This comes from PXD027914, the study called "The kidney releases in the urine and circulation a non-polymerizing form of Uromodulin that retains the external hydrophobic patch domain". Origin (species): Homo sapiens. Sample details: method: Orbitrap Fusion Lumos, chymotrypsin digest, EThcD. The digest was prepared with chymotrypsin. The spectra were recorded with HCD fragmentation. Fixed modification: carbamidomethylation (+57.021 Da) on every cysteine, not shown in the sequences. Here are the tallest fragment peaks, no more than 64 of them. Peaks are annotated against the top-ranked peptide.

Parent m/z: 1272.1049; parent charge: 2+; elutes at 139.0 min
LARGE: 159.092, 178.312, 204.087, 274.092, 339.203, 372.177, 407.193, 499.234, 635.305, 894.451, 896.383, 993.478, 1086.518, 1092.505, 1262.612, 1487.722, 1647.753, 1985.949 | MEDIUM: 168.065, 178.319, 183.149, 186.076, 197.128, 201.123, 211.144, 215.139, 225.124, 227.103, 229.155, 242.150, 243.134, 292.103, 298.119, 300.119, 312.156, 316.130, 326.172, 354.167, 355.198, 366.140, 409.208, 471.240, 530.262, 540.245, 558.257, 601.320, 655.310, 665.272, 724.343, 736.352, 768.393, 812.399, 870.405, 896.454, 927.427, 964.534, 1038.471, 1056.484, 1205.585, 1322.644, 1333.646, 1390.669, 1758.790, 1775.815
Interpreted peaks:
  409.208 y3
  635.305 y5
  736.352 y6
  896.383 y7
  1092.505 y9
  1205.585 y10
  1262.612 y11
  1333.646 y12
  1390.669 y13
  1487.722 y14
  1647.753 y15
  1775.815 y16
  1985.949 y18
  993.478 y18 2+
  1086.518 y19 2+
  243.134 b2
  372.177 b3
  558.257 b4
  655.310 b5
  768.393 b6
  896.454 b7
  1056.484 b8
  1758.790 y16-NH3
  225.124 b2-H2O
  354.167 b3-H2O
  540.245 b4-H2O
  1038.471 b8-H2O
  215.139 a2
  530.262 a4
  183.149 int. PI-CO
  197.128 int. PV
  211.144 int. PI
  227.103 int. PE
  242.150 int. IQ
  298.119 int. EW-H2O
  316.130 int. EW
  339.203 int. PIQ
  355.198 int. PEK
  499.234 int. PIQC
  159.092 imm(W)
Potential peptides: {"ELEWPIQCPGAGLPVCTPEKDF": 0.99}
PTMs: only the fixed ones | Formula: C114H171N27O35S2 | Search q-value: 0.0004 | Protein: Vitamin K-dependent protein Z (PROZ, P22891) | Species: Homo sapiens | Precursor neutral mass: 2542.195 Da